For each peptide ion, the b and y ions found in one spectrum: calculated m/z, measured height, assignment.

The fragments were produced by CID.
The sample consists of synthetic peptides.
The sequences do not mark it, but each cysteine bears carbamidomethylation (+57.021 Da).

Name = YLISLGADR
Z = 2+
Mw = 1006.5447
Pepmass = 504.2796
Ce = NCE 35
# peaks
277.155 / 61 b2,
290.146 / 3 y2,
361.183 / 7 y3,
366.206 / 6 y7²⁺,
390.239 / 25 b3,
418.204 / 75 y4,
422.748 / 2 y8²⁺,
477.271 / 15 b4,
531.289 / 15 y5,
590.355 / 28 b5,
618.321 / 67 y6,
647.376 / 3 b6,
718.413 / 1 b7,
731.405 / 100 y7,
833.440 / 2 b8,
844.489 / 2 y8
END

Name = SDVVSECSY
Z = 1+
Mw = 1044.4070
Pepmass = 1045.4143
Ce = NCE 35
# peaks
302.135 / 3 b3,
401.203 / 26 b4,
429.144 / 45 y3,
488.235 / 10 b5,
558.186 / 15 y4,
617.278 / 54 b6,
645.218 / 91 y5,
744.287 / 52 y6,
777.308 / 77 b7,
843.355 / 21 y7,
864.340 / 100 b8
END

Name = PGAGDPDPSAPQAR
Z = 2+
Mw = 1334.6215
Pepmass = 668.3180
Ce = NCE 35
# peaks
226.119 / 2 b3,
283.140 / 2 b4,
398.167 / 73 b5,
469.738 / 2 y9²⁺,
471.267 / 9 y4,
542.305 / 2 y5,
610.247 / 34 b7,
726.389 / 77 y7,
841.416 / 1 y8,
865.369 / 4 b10,
938.469 / 100 y9,
1053.496 / 2 y10,
1110.517 / 2 y11
END

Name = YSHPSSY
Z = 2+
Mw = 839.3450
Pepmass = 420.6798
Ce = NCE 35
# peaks
182.081 / 76 y1,
251.103 / 17 b2,
269.113 / 34 y2,
330.143 / 10 b6²⁺,
339.148 / 3 y6²⁺,
356.145 / 4 y3,
388.162 / 90 b3,
453.198 / 88 y4,
485.214 / 3 b4,
572.246 / 35 b5,
590.257 / 12 y5,
659.278 / 100 b6,
677.289 / 26 y6
END

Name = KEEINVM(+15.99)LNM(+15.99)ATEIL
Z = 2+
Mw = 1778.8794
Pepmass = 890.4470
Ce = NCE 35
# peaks
374.229 / 1 y3,
387.187 / 2 b3,
475.276 / 2 y4,
487.255 / 1 b8²⁺,
500.271 / 10 b4,
546.313 / 1 y5,
614.314 / 6 b5,
653.312 / 4 b11²⁺,
693.349 / 5 y6,
703.836 / 10 b12²⁺,
713.383 / 33 b6,
768.358 / 89 b13²⁺,
807.392 / 28 y7,
824.900 / 100 b14²⁺,
860.418 / 23 b7,
920.476 / 8 y8,
973.502 / 22 b8,
1067.511 / 22 y9,
1087.545 / 8 b9,
1166.580 / 6 y10,
1234.581 / 7 b10,
1280.622 / 8 y11,
1305.618 / 12 b11,
1393.707 / 2 y12,
1406.665 / 10 b12,
1522.749 / 1 y13,
1535.708 / 5 b13
END

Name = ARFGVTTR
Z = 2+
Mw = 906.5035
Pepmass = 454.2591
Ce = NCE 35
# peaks
175.119 / 29 y1,
228.146 / 14 b2,
377.214 / 29 y3,
432.235 / 100 b4,
476.283 / 29 y4,
531.304 / 29 b5,
533.304 / 43 y5,
632.352 / 29 b6,
680.373 / 86 y6,
733.399 / 29 b7
END

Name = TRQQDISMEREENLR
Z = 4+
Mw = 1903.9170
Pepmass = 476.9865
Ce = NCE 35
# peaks
258.156 / 3 b2,
315.154 / 10 b5²⁺,
359.510 / 2 y8³⁺,
371.696 / 17 b6²⁺,
388.521 / 7 y9³⁺,
408.720 / 2 y6²⁺,
415.212 / 3 b7²⁺,
415.872 / 2 b10³⁺,
426.215 / 5 y10³⁺,
458.886 / 1 b11³⁺,
464.558 / 3 y11³⁺,
514.273 / 1 b4,
538.761 / 15 y8²⁺,
539.914 / 2 b13³⁺,
549.930 / 3 y13³⁺,
582.277 / 100 y9²⁺,
629.300 / 11 b5,
638.819 / 10 y10²⁺,
696.333 / 5 y11²⁺,
742.384 / 2 b6
END

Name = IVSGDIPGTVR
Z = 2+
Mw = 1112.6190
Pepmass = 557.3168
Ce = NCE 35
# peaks
175.119 / 9 y1,
213.160 / 24 b2,
274.187 / 2 y2,
300.192 / 5 b3,
357.213 / 3 b4,
375.235 / 2 y3,
432.257 / 3 y4,
451.241 / 9 y9²⁺,
472.240 / 11 b5,
500.775 / 7 y10²⁺,
529.309 / 74 y5,
585.324 / 30 b6,
642.393 / 11 y6,
682.377 / 3 b7,
757.420 / 7 y7,
814.442 / 12 y8,
901.474 / 100 y9,
939.515 / 3 b10
END

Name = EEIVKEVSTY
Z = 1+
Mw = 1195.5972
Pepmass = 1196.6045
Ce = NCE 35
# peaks
372.177 / 5 b3,
469.229 / 1 y4,
471.245 / 10 b4,
599.340 / 8 b5,
726.367 / 30 y6,
728.383 / 42 b6,
825.435 / 17 y7,
827.451 / 100 b7,
914.483 / 32 b8,
938.519 / 11 y8,
1015.531 / 69 b9,
1067.562 / 5 y9
END

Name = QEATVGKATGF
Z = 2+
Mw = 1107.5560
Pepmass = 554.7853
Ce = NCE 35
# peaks
166.086 / 7 y1,
223.108 / 10 y2,
258.108 / 8 b2,
324.155 / 5 y3,
329.146 / 9 b3,
390.716 / 10 y8²⁺,
393.211 / 1 b8²⁺,
395.193 / 19 y4,
426.235 / 15 y9²⁺,
430.193 / 6 b4,
443.735 / 4 b9²⁺,
472.246 / 32 b10²⁺,
490.756 / 14 y10²⁺,
523.287 / 16 y5,
529.262 / 8 b5,
580.309 / 100 y6,
679.377 / 30 y7,
714.378 / 2 b7,
780.425 / 14 y8,
785.415 / 3 b8,
851.462 / 17 y9,
886.463 / 6 b9,
943.484 / 5 b10
END

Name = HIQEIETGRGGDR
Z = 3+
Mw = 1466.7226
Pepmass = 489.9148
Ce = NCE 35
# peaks
175.119 / 16 y1,
251.150 / 28 b2,
290.146 / 2 y2,
359.683 / 18 y7²⁺,
404.189 / 3 y4,
424.204 / 3 y8²⁺,
480.746 / 13 y9²⁺,
508.251 / 5 b4,
532.778 / 2 b9²⁺,
545.268 / 9 y10²⁺,
609.297 / 100 y11²⁺,
621.336 / 3 b5,
647.313 / 75 b12²⁺,
665.839 / 73 y12²⁺,
750.378 / 7 b6
END

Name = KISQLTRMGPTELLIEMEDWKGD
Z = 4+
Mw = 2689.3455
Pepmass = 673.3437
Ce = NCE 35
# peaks
191.066 / 2 y2,
319.161 / 8 y3,
320.188 / 1 b8³⁺,
440.679 / 6 y7²⁺,
485.938 / 3 b13³⁺,
505.241 / 10 y4,
523.632 / 10 b14³⁺,
561.327 / 9 b15³⁺,
561.742 / 19 y9²⁺,
570.361 / 1 b5,
604.341 / 22 b16³⁺,
607.340 / 3 b11²⁺,
618.284 / 3 y10²⁺,
620.267 / 15 y5,
648.022 / 8 b17³⁺,
691.036 / 7 b18³⁺,
728.403 / 18 b13²⁺,
729.378 / 10 b19³⁺,
749.310 / 15 y6,
784.945 / 49 b14²⁺,
791.404 / 23 b20³⁺,
834.103 / 100 b21³⁺,
841.487 / 35 b15²⁺,
853.110 / 43 b22³⁺,
880.351 / 11 y7,
906.008 / 47 b16²⁺,
932.429 / 2 y16²⁺,
971.529 / 9 b17²⁺,
1009.393 / 6 y8,
1010.479 / 3 y17²⁺,
1036.050 / 2 b18²⁺,
1093.563 / 10 b19²⁺,
1122.477 / 2 y9,
1186.603 / 33 b20²⁺
END

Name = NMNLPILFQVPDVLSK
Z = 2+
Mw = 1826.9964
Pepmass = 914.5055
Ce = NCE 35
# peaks
347.229 / 5 y3,
360.134 / 14 b3,
446.297 / 4 y4,
473.218 / 28 b4,
570.270 / 2 b5,
658.377 / 48 y6,
678.400 / 18 y12²⁺,
683.354 / 5 b6,
734.942 / 5 y13²⁺,
757.445 / 19 y7,
791.964 / 7 y14²⁺,
796.439 / 8 b7,
857.484 / 3 y15²⁺,
885.504 / 17 y8,
943.507 / 6 b8,
1032.572 / 35 y9,
1071.566 / 7 b9,
1145.656 / 20 y10,
1170.634 / 24 b10,
1258.741 / 3 y11,
1355.793 / 100 y12,
1468.877 / 6 y13,
1481.782 / 5 b13,
1582.920 / 3 y14,
1594.866 / 4 b14
END